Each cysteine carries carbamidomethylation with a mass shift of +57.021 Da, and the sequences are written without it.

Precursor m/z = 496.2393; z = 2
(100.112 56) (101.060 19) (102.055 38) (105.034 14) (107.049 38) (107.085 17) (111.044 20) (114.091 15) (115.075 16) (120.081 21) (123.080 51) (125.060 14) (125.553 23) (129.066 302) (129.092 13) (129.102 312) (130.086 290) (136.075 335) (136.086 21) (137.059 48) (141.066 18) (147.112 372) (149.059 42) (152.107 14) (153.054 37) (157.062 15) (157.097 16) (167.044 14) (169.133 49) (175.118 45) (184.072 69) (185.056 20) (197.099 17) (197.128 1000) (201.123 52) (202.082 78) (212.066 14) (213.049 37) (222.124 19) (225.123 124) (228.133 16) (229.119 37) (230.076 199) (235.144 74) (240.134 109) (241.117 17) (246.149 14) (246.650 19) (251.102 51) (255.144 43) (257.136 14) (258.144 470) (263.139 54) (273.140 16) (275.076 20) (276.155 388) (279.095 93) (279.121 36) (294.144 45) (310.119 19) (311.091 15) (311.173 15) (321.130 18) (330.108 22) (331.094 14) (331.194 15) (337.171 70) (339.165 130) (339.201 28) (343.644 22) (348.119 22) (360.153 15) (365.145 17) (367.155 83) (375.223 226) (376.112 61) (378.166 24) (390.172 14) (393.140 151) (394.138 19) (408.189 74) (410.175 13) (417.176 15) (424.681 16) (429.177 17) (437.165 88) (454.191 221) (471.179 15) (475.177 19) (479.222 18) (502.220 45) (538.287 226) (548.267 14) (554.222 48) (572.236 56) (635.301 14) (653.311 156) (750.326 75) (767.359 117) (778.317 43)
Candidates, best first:
- (pyro)-QINDYVEK (99%)
PTMs: cyclisation to pyroglutamate on the N-terminus
Bonds covered: 6 of 7
Neutral mass: 990.464 Da
Peak annotations:
* 102.055 = imm(E)
* 129.102 = y1-18
* 130.086 = y1-17
* 136.075 = imm(Y)
* 147.112 = y1
* 197.128 = a2
* 201.123 = internal VE-28
* 202.082 = internal ND-28
* 225.123 = b2
* 228.133 = internal IN
* 229.119 = internal VE
* 230.076 = internal ND
* 235.144 = internal YV-28
* 251.102 = internal DY-28
* 258.144 = y2-18
* 263.139 = internal YV
* 276.155 = y2
* 279.095 = internal DY
* 311.173 = a3
* 339.165 = b3
* 375.223 = y3
* 378.166 = internal DYV
* 393.140 = internal NDY
* 437.165 = b4-17
* 454.191 = b4
* 538.287 = y4
* 635.301 = y5-18
* 653.311 = y5
* 750.326 = y6-17
* 767.359 = y6

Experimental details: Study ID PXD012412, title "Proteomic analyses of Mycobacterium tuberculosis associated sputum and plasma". Species listed for the study: Mycobacterium tuberculosis and Homo sapiens. The sample: material: blood plasma; extract: FASP tryptic digest. Protease: trypsin. The peptide ions were fragmented by HCD; the mass spectrometer was Q Exactive.